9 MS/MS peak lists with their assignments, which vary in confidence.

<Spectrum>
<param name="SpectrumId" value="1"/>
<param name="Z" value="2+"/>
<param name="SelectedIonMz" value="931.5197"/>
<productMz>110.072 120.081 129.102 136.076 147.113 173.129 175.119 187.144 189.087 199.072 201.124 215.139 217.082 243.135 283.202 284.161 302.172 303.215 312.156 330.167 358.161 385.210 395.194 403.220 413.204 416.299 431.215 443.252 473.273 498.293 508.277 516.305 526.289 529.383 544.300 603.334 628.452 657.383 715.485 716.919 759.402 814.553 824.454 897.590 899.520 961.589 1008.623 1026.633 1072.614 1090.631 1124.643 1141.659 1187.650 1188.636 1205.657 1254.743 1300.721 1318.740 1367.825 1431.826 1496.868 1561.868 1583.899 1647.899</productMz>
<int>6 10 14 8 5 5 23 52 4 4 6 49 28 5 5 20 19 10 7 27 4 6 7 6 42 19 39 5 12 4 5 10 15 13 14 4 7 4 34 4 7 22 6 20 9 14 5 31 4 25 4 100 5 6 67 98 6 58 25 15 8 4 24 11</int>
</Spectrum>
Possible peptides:
- TLSEIIDEM[+15.9949]VSVILKR (0.99)
Modified residues: oxidation on M9; Residues the ladder does not order: T1-L2
Ion assignments:
- y1, 175.119
- y2, 303.215
- y3, 416.299
- y4, 529.383
- y5, 628.452
- y6, 715.485
- y7, 814.553
- y8, 961.589
- y9, 1090.631
- y10, 1205.657
- y10^2+, 603.334
- y11, 1318.740
- y12, 1431.826
- y14, 1647.899
- y14^2+, 824.454
- b2, 215.139
- b3, 302.172
- b4, 431.215
- b5, 544.300
- b6, 657.383
- y8-CH4SO, 897.590
- y9-CH4SO, 1026.633
- y9-H2O, 1072.614
- y10-CH4SO, 1141.659
- y10-H2O, 1187.650
- y10-NH3, 1188.636
- y11-CH4SO, 1254.743
- y11-H2O, 1300.721
- y12-CH4SO, 1367.825
- y13-CH4SO, 1496.868
- y14-CH4SO, 1583.899
- b3-H2O, 284.161
- b4-H2O, 413.204
- b5-H2O, 526.289
- a2, 187.144
- a4, 403.220
- a5, 516.305
- p-CH4SO^2+, 899.520
- int. LS-CO, 173.129
- int. SE-CO, 189.087
- int. SE-H2O, 199.072
- int. LS, 201.124
- int. SE, 217.082
- int. EI, 243.135
- int. LSE-H2O, 312.156
- int. LSE, 330.167
- int. IDE, 358.161
- int. LSEI, 443.252

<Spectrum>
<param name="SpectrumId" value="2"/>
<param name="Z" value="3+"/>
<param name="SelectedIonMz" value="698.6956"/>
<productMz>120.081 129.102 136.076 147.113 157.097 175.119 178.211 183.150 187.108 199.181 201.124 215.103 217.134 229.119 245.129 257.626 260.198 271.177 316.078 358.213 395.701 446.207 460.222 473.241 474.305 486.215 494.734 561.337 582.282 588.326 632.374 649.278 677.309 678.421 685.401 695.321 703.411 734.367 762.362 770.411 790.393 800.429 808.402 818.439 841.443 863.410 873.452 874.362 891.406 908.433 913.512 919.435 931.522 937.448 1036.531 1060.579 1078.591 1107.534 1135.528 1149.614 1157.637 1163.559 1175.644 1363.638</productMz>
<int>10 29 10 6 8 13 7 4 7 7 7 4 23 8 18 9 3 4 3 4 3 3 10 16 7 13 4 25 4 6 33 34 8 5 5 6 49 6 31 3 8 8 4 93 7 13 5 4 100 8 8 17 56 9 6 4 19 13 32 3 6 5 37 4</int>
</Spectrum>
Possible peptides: unknown

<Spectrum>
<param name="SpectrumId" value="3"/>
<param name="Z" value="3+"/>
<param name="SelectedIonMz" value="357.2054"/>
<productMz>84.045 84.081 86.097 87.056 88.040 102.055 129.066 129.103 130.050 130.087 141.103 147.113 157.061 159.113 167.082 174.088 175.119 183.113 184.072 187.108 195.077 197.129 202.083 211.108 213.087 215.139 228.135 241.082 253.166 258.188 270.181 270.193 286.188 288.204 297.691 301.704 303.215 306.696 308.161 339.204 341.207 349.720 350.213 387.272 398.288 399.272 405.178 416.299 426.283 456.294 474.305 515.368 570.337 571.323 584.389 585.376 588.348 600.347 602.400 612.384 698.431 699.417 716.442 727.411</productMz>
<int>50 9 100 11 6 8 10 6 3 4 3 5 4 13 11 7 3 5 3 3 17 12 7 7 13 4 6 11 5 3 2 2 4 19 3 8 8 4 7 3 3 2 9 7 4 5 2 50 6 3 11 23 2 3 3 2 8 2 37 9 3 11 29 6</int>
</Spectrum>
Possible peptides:
- [-18.0106]-EEINSVLRK (0.99)
Modified residues: cyclisation to pyroglutamate on the N-terminus; Residues the ladder does not order: E1-E2
Ion assignments:
- y1, 147.113
- y2, 303.215
- y3, 416.299
- y4, 515.368
- y4^2+, 258.188
- y5, 602.400
- y5^2+, 301.704
- y6, 716.442
- b2, 241.082
- y1-H2O, 129.103
- y1-NH3, 130.087
- y2-NH3, 286.188
- y3-H2O, 398.288
- y3-NH3, 399.272
- y5-H2O, 584.389
- y5-NH3, 585.376
- y6-H2O, 698.431
- y6-NH3, 699.417
- y6-H2O^2+, 349.720
- y6-NH3^2+, 350.213
- a1, 84.045
- a2, 213.087
- int. SV-CO, 159.113
- int. NS-CO, 174.088
- int. NS-H2O, 184.072
- int. SV, 187.108
- int. NS, 202.083
- int. IN, 228.135
- int. LR, 270.193
- int. SVLR, 456.294
- imm. K-NH3, 84.081
- imm. L/I, 86.097
- imm. N, 87.056
- imm. E, 102.055

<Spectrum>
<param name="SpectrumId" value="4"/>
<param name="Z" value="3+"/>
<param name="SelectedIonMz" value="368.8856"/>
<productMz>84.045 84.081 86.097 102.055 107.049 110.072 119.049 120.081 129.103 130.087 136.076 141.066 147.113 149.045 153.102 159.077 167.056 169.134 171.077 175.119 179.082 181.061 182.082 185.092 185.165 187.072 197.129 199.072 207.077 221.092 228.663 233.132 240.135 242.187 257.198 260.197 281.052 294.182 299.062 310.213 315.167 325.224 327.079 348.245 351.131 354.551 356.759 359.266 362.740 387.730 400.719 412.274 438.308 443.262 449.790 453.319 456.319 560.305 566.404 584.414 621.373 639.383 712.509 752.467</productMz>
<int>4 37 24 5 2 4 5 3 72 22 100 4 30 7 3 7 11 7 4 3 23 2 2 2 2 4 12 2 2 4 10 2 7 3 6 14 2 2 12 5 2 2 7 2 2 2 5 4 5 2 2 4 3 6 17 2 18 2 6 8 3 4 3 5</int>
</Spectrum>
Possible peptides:
- [+42.0106]-YGEKKPVIK with an M+1 precursor (0.90)
Modified residues: acetylation on the N-terminus; Residues the ladder does not order: G2-E3
Ion assignments:
- y1, 147.113
- y2, 260.197
- y3, 359.266
- y4, 456.319
- y4^2+, 228.663
- y5, 584.414
- y6, 712.509
- y6^2+, 356.759
- y8^2+, 449.790
- y1-H2O, 129.103
- y1-NH3, 130.087
- y2-H2O, 242.187
- y4-H2O, 438.308
- y6-NH3^2+, 348.245
- y7-H2O^2+, 412.274
- int. GE-CO, 159.077
- int. PV-CO, 169.134
- int. GE, 187.072
- int. PV, 197.129
- int. KK, 257.198
- int. PVI, 310.213
- int. GEK, 315.167
- int. KPV, 325.224
- int. GEKK, 443.262
- int. KKPV, 453.319
- imm. E-H2O, 84.045
- imm. K-NH3, 84.081
- imm. L/I, 86.097
- imm. E, 102.055
- imm. Y, 136.076

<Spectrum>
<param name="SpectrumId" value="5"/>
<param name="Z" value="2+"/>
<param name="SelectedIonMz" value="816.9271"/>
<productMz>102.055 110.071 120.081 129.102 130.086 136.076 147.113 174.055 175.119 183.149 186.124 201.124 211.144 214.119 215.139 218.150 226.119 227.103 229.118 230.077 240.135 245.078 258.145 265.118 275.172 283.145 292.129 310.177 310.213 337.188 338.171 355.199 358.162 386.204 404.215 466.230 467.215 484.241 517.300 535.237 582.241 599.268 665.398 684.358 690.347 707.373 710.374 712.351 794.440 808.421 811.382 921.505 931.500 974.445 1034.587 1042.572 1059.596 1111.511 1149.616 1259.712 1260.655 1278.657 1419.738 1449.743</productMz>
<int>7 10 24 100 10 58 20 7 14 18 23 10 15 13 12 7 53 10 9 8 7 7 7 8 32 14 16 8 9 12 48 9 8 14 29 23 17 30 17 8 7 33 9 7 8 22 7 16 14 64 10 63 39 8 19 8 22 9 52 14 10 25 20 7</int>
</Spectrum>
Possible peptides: none found

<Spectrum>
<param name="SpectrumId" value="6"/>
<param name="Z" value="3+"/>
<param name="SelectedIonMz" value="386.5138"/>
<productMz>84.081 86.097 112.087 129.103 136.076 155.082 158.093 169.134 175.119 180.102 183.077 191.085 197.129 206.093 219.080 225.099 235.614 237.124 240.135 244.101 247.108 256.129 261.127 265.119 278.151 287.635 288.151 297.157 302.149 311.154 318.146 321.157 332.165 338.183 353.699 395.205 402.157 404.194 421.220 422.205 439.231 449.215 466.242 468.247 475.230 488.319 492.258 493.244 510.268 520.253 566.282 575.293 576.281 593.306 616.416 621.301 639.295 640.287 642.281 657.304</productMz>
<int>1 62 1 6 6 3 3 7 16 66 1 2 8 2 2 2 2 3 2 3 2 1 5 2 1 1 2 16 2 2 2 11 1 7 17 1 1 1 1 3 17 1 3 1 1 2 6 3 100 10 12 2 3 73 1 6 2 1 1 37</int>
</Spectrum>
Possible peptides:
- [+42.0106]-IN[+0.9840]T[+79.9663]LTVAM[+15.9949]R (0.95)
Modified residues: acetylation on the N-terminus, deamidation on N2, phosphorylation on T3 and oxidation on M8; Residues the ladder does not order: I1-T3, V6-M8
Ion assignments:
- y1, 175.119
- y4, 492.258
- y5, 593.306
- y5^2+, 297.157
- y6^2+, 353.699
- y1-NH3, 158.093
- y4-NH3, 475.230
- y5-H2O, 575.293
- y5-NH3, 576.281
- y5-H2O^2+, 288.151
- int. VAM[+15.9949], 318.146
- imm. L/I, 86.097
- imm. R-NH3, 112.087

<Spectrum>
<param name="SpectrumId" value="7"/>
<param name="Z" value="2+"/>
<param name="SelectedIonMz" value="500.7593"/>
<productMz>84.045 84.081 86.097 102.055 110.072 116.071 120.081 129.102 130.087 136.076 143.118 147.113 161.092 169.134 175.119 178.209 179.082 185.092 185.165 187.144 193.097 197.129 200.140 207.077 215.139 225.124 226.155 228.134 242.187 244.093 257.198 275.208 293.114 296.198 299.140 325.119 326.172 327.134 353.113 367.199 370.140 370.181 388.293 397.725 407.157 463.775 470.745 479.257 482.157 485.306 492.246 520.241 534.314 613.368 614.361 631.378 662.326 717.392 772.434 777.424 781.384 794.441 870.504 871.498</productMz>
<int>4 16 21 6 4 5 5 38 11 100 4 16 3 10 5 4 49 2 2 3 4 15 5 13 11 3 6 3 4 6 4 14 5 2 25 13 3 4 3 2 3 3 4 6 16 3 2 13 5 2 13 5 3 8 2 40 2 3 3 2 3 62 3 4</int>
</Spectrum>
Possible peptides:
- [+42.0106]-YYENIKK with an M+1 precursor (0.90)
Modified residues: acetylation on the N-terminus; Residues the ladder does not order: E3-N4
Ion assignments:
- y1, 147.113
- y2, 275.208
- y3, 388.293
- y5, 631.378
- y6, 794.441
- y6^2+, 397.725
- y1-H2O, 129.102
- y1-NH3, 130.087
- y2-H2O, 257.198
- y4-NH3, 485.306
- y5-H2O, 613.368
- int. NI-CO, 200.140
- int. NI, 228.134
- int. IK, 242.187
- int. EN, 244.093
- int. YE, 293.114
- int. YEN, 407.157
- int. YENI, 520.241
- imm. E-H2O, 84.045
- imm. K-NH3, 84.081
- imm. L/I, 86.097
- imm. E, 102.055
- imm. Y, 136.076
- y5-H2O isotope, 614.361

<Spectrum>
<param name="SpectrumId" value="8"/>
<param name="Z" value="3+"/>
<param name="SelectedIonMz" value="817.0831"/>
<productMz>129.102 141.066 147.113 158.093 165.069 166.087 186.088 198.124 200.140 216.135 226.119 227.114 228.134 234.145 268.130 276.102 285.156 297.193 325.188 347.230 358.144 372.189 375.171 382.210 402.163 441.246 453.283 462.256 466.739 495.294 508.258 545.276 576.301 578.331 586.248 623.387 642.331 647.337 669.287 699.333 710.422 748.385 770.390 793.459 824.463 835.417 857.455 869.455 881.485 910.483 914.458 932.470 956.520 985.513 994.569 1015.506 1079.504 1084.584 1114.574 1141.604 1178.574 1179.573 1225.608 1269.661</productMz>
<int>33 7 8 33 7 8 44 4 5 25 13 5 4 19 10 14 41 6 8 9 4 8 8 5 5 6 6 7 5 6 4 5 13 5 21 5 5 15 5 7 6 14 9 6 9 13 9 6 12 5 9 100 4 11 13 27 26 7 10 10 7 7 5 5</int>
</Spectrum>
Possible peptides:
- NAVSKPGAVGLM[+15.9949]QVM[+15.9949]PSTANDISK with an M+2 precursor (0.99)
Modified residues: oxidation on M12 and oxidation on M15; Residues the ladder does not order: N1-A2, K5-V9
Ion assignments:
- y1, 147.113
- y2, 234.145
- y3, 347.230
- y4, 462.256
- y5, 576.301
- y6, 647.337
- y7, 748.385
- y8, 835.417
- y9, 932.470
- y9^2+, 466.739
- y10, 1079.504
- y11, 1178.574
- b2, 186.088
- b3, 285.156
- b4, 372.189
- b9, 824.463
- b10, 881.485
- b10^2+, 441.246
- b11, 994.569
- b12, 1141.604
- b13, 1269.661
- y1-H2O, 129.102
- y2-H2O, 216.135
- y9-H2O, 914.458
- y10-CH4SO, 1015.506
- y11-CH4SO, 1114.574
- b3-NH3, 268.130
- a2, 158.093
- int. QV-CO, 200.140
- int. PGA, 226.119
- int. QV, 228.134
- int. M[+15.9949]Q, 276.102
- int. PGAV, 325.188
- int. M[+15.9949]QV, 375.171
- int. PGAVG, 382.210
- int. TAND, 402.163
- int. PGAVGL, 495.294
- int. PSTAND, 586.248
- y11 isotope, 1179.573

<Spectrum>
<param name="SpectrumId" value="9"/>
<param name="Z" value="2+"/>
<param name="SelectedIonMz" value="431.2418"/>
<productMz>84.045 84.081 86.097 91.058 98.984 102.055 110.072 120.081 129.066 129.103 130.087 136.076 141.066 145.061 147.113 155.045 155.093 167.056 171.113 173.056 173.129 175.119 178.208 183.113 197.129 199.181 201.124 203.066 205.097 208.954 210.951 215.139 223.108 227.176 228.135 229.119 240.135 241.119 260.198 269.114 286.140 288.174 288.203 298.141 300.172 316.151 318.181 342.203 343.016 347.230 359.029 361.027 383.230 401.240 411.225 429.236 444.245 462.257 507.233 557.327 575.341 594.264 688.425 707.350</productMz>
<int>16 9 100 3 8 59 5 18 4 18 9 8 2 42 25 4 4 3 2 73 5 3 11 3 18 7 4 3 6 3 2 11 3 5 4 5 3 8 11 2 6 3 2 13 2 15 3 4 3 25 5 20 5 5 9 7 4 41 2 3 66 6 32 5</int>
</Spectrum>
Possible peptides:
- [+42.0106]-EILDSIK with an M+2 precursor (0.90)
Modified residues: acetylation on the N-terminus; Residues the ladder does not order: none
Ion assignments:
- y1, 147.113
- y2, 260.198
- y3, 347.230
- y4, 462.257
- y5, 575.341
- y5^2+, 288.174
- y6, 688.425
- y1-H2O, 129.103
- y1-NH3, 130.087
- y4-H2O, 444.245
- y5-H2O, 557.327
- int. LDS-H2O, 298.141
- int. LDS, 316.151
- int. ILD, 342.203
- int. ILDS, 429.236
- imm. E-H2O, 84.045
- imm. K-NH3, 84.081
- imm. L/I, 86.097
- imm. E, 102.055

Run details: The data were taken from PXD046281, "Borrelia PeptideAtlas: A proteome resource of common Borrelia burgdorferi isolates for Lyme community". Organism: Borreliella burgdorferi.